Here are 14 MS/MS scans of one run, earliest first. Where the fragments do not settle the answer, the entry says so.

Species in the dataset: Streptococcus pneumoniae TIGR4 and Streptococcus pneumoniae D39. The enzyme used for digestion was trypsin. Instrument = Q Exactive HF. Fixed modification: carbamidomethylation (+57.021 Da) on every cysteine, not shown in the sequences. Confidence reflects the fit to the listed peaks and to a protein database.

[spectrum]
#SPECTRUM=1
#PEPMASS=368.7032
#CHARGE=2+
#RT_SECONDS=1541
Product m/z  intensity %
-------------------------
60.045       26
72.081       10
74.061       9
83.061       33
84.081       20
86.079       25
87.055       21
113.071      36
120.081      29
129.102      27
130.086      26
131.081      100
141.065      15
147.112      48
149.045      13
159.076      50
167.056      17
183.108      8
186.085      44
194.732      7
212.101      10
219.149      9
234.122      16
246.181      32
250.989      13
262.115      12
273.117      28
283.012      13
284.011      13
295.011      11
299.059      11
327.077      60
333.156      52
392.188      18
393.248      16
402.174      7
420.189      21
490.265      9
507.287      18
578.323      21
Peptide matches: {"ASANFVK": 0.99}
Modified residues: none
Mass error: +0.4 ppm
Matched intensity: 68%
Source protein: LemA protein (lemA, A0A0H2ZNX9)
Stretches of unproven order: A1-S2
Peak labels:
a(2): 131.081
int. ANF: 333.156
b(2): 159.076
y(1): 147.112
int. AN: 186.085
y(2): 246.181
imm F: 120.081
int. SAN: 273.117
y(1)-H2O: 129.102
imm S: 60.045
y(1)-NH3: 130.086
imm N: 87.055
y(5): 578.323
int. SANF: 420.189
imm K-NH3: 84.081
y(4): 507.287
int. NF-CO: 234.122
y(3): 393.248
b(2)-H2O: 141.065
int. NF: 262.115
b(3)-H2O: 212.101
imm V: 72.081
y(4)-NH3: 490.265

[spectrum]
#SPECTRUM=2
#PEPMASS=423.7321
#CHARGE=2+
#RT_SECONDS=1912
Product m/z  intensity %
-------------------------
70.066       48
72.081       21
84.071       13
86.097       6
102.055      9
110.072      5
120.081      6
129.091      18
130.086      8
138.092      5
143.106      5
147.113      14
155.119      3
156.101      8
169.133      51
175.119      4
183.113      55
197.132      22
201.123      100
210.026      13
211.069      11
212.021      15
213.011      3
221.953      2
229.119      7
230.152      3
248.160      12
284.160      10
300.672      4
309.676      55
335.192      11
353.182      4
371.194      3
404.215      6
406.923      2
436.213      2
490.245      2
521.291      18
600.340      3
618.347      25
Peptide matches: {"EVPVSSTK": 0.98}
Modified residues: none
Mass error: +0.2 ppm
Matched intensity: 58%
Source protein: 3-oxoacyl-[acyl-carrier-protein] synthase 2 (fabF, A0A0H2ZMK1)
Stretches of unproven order: E1-V2, V4-S5
Peak labels:
a(2): 201.123
y(6)++: 309.676
imm P: 70.066
y(6): 618.347
imm V: 72.081
y(5): 521.291
y(1): 147.113
y(2): 248.160
y(3): 335.192
int. PVS: 284.160
a(1): 102.055
y(1)-NH3: 130.086
b(2): 229.119
y(4)-H2O: 404.215
y(6)-H2O++: 300.672
y(6)-H2O: 600.340
int. PVSS: 371.194
y(2)-H2O: 230.152

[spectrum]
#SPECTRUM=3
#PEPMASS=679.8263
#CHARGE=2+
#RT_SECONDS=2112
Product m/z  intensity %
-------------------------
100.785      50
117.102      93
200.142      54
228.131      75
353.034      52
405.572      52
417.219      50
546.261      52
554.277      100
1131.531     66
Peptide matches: {"VQEDGLYHQNR": 0.90}
Modified residues: none
Mass error: +0.4 ppm
Matched intensity: 53%
Source protein: Ribonucleoside-diphosphate reductase (nrdE, A0A0H2ZNG8)
Stretches of unproven order: V1-Q2, E3-Y7, Q9-R11
Peak labels:
y(4): 554.277
b(2): 228.131
y(9): 1131.531
a(2): 200.142
y(3): 417.219

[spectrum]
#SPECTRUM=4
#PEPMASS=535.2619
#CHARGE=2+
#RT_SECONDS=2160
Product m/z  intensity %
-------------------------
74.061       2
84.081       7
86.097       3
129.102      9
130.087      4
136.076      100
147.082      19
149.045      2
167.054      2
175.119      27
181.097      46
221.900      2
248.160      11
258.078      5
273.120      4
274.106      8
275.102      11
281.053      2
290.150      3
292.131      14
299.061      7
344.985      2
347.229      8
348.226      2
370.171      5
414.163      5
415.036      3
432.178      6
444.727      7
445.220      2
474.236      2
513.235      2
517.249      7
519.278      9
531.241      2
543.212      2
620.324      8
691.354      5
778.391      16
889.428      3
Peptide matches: {"YQSATGDVTK": 0.99}
Modified residues: none
Mass error: +0.5 ppm
Matched intensity: 56%
Source protein: Threonine synthase (thrC, A0A0H2US33)
Stretches of unproven order: Y1-Q2, G6-D7, T9-K10
Peak labels:
imm Y: 136.076
y(8): 778.391
b(2): 292.131
b(2)-NH3: 275.102
y(2): 248.160
y(5): 519.278
y(1)-H2O: 129.102
y(3): 347.229
y(6): 620.324
imm K-NH3: 84.081
y(9)-H2O++: 444.727
y(7): 691.354
y(1)-NH3: 130.087
y(9)-NH3: 889.428
imm T: 74.061
y(9)-NH3++: 445.220

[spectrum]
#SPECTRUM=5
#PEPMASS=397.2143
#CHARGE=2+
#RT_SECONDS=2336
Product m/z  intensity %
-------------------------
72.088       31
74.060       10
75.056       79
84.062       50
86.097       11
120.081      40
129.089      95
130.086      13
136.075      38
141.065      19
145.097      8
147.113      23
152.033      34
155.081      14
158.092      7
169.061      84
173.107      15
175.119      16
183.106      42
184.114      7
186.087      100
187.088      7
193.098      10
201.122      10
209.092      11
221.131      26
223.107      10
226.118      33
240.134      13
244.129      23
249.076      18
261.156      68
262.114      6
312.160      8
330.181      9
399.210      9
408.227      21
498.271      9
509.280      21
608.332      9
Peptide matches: {"GQVTFNK": 0.99}
Modified residues: none
Mass error: +1.3 ppm
Matched intensity: 40%
Source protein: FeS assembly protein SufB (sufB, A0A0H2ZM29)
Stretches of unproven order: G1-Q2
Peak labels:
b(2): 186.087
b(2)-NH3: 169.061
y(2): 261.156
imm F: 120.081
y(1): 147.113
y(2)-NH3: 244.129
y(3): 408.227
y(4): 509.280
y(1)-NH3: 130.086
imm T: 74.060
y(5): 608.332
a(2): 158.092
b(2) iso1: 187.088

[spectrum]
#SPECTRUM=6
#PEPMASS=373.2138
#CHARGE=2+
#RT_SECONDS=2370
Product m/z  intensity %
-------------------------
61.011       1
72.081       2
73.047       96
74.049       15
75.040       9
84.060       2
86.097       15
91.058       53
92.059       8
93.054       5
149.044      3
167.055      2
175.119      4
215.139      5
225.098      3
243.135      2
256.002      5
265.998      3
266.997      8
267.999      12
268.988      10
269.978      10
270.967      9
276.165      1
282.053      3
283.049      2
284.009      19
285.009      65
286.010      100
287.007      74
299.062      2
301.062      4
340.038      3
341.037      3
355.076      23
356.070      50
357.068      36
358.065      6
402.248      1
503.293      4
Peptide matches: {"IETGGLR": 0.85}
Modified residues: none
Mass error: +0.1 ppm
Matched intensity: 5%
Source protein: Pseudouridine synthase (rluD, A0A0H2ZLJ4)
Stretches of unproven order: I1-E2, G4-L6
Peak labels:
imm L/I: 86.097
a(2): 215.139
y(5): 503.293
y(1): 175.119
b(2): 243.135
y(4): 402.248

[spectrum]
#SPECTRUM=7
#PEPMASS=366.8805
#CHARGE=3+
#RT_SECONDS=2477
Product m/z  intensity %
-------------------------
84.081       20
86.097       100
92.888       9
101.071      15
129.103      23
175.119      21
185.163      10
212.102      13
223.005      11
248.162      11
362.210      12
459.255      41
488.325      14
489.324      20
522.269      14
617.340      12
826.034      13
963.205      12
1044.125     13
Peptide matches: {"QKGVNIPNTK": 0.90}
Modified residues: none
Mass error: +0.3 ppm
Matched intensity: 61%
Source protein: Pyruvate kinase (pyk, A0A0H2ZQE0)
Stretches of unproven order: Q1-I6, T9-K10
Peak labels:
imm L/I: 86.097
y(4): 459.255
y(1)-H2O: 129.103
imm K-NH3: 84.081
a(1): 101.071
int. PN: 212.102
y(3): 362.210
y(2): 248.162

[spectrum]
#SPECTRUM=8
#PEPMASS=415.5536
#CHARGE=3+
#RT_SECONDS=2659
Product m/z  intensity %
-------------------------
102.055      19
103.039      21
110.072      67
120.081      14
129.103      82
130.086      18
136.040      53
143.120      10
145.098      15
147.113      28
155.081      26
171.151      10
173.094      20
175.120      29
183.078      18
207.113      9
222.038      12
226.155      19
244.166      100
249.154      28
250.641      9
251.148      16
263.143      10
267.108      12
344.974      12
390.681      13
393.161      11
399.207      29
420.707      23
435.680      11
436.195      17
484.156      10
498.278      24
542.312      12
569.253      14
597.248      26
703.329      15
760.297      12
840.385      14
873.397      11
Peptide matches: {"KYLHECGLPK": 0.90}
Modified residues: only the fixed ones
Mass error: +0.5 ppm
Matched intensity: 44%
Source protein: UDP-N-acetylglucosamine 2-epimerase (cps4L, A0A0H2UNJ4)
Stretches of unproven order: K1-L3, E5-L8
Peak labels:
y(2): 244.166
y(1)-H2O: 129.103
imm H: 110.072
y(1): 147.113
y(7)++: 420.707
imm E: 102.055
y(2)-H2O: 226.155
y(1)-NH3: 130.086
b(7)-NH3++: 436.195
b(4): 542.312
b(4)-NH3++: 263.143

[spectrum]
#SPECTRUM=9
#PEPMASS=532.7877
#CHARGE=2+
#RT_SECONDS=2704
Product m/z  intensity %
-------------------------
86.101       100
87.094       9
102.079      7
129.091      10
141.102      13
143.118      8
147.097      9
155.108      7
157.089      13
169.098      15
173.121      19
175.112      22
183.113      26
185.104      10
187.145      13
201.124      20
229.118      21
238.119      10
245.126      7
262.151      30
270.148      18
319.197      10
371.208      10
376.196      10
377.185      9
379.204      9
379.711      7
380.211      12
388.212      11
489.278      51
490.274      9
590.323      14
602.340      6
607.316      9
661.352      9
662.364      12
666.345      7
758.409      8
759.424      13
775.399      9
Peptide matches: {"IDAVM(ox)TVATK": 0.90}
Modified residues: oxidation on M5
Mass error: +2.3 ppm
Matched intensity: 9%
Source protein: Probable purine biosynthesis transcriptional regulator PurR (purR, P65832)
Stretches of unproven order: I1-D2, A3-V4, M5-V7, A8-K10
Peak labels:
b(2): 229.118
a(2): 201.124
y(3): 319.197
y(6): 666.345

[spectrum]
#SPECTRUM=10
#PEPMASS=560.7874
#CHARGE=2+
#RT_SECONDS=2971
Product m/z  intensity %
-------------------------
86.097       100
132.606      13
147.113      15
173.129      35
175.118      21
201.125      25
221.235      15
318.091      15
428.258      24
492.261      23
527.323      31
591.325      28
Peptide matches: {"ISDDVVAVM(ox)R": 0.90}
Modified residues: oxidation on M9
Mass error: +0.7 ppm
Matched intensity: 71%
Source protein: D-alanine--D-alanine ligase (ddl, Q04J98)
Stretches of unproven order: I1-S2, D3-V5, A7-M9
Peak labels:
imm L/I: 86.097
a(2): 173.129
y(5): 591.325
b(2): 201.125
y(4): 492.261
y(1): 175.118
int. SDD: 318.091

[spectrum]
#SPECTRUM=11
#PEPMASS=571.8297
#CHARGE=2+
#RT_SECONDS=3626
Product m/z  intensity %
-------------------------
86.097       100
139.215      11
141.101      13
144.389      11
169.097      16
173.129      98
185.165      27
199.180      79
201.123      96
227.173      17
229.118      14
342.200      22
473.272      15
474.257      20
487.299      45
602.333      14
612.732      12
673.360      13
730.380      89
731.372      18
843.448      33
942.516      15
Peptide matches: {"SIVIGADAAGLR": 0.90}
Modified residues: none
Mass error: -0.6 ppm
Matched intensity: 59%
Source protein: Galactose-6-phosphate isomerase subunit LacA (lacA, Q04KC1)
Stretches of unproven order: S1-I2, V3-I4, A8-R12
Peak labels:
imm L/I: 86.097
a(2): 173.129
b(2): 201.123
y(8): 730.380
y(5): 487.299
y(6): 602.333
y(7): 673.360

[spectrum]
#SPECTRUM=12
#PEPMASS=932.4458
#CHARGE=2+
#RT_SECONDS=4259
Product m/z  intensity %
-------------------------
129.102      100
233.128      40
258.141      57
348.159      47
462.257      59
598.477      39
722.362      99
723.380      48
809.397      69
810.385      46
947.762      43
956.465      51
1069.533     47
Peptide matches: {"KNEEMYLFSPYSVEK": 0.90}
Modified residues: none
Mass error: +0.5 ppm
Matched intensity: 58%
Source protein: Ribonucleoside-diphosphate reductase (nrdE, A0A0H2ZNG8)
Stretches of unproven order: K1-L7, P10-Y11, S12-K15
Peak labels:
y(1)-H2O: 129.102
y(6): 722.362
y(7): 809.397
y(4): 462.257
y(2)-H2O: 258.141
y(8): 956.465

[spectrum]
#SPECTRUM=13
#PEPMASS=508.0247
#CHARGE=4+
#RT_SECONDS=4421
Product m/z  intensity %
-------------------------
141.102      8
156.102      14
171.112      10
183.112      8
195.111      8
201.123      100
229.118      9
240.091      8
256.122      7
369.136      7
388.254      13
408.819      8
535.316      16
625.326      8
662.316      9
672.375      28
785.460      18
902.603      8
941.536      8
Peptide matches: {"DIFKQEEPTGVIHFAGLK": 0.90}
Modified residues: none
Mass error: +0.8 ppm
Matched intensity: 69%
Source protein: UDP-glucose 4-epimerase (galE-1, A0A0H2ZN75)
Stretches of unproven order: D1-I2, F3-T9, G10-V11, A15-K18
Peak labels:
a(2): 201.123
y(6): 672.375
y(7): 785.460
y(5): 535.316
y(4): 388.254
int. GL: 171.112
b(2): 229.118
y(9): 941.536

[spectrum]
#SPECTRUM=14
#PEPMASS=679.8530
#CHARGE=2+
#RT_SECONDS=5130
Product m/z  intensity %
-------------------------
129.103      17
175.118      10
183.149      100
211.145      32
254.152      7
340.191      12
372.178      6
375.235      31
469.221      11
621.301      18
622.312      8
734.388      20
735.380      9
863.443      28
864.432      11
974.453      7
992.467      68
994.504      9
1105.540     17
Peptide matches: {"GVPIEEIMDSIR": 0.60, "GVPLEEIMDSIR": 0.35}
Peak labels, assuming the first:
int. PI-CO: 183.149
y(8): 992.467
int. PI: 211.145
y(3): 375.235
y(7): 863.443
y(6): 734.388
y(5): 621.301
a(2): 129.103
y(9): 1105.540
y(1): 175.118
y(8)-H2O: 974.453
b(3): 254.152
int. IEE: 372.178